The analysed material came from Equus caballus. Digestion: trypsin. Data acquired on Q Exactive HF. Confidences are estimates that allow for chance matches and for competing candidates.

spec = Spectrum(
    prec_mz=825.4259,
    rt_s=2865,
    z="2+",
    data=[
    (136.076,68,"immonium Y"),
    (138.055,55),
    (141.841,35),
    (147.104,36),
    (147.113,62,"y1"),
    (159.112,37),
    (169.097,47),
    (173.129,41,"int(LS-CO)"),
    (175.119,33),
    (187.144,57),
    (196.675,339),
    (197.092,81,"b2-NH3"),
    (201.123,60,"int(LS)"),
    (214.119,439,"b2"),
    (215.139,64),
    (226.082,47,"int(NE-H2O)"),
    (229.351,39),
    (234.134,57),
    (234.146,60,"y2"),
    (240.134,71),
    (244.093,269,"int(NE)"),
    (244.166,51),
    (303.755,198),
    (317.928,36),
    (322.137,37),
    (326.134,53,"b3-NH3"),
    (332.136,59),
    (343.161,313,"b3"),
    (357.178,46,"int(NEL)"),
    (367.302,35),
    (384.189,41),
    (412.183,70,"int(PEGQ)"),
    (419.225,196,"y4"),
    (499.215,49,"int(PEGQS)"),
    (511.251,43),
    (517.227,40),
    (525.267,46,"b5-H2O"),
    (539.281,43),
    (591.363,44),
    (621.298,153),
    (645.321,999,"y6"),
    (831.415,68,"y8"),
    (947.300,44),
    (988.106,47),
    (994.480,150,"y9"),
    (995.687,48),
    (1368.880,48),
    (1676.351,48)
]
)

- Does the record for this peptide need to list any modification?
  No, none to report.

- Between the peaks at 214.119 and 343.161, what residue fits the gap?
  The gap comes to 129.042. The residue that fits is glutamate (E), residue mass 129.043.

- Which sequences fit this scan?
  VNELSLYSVPEGQSK, probability 99%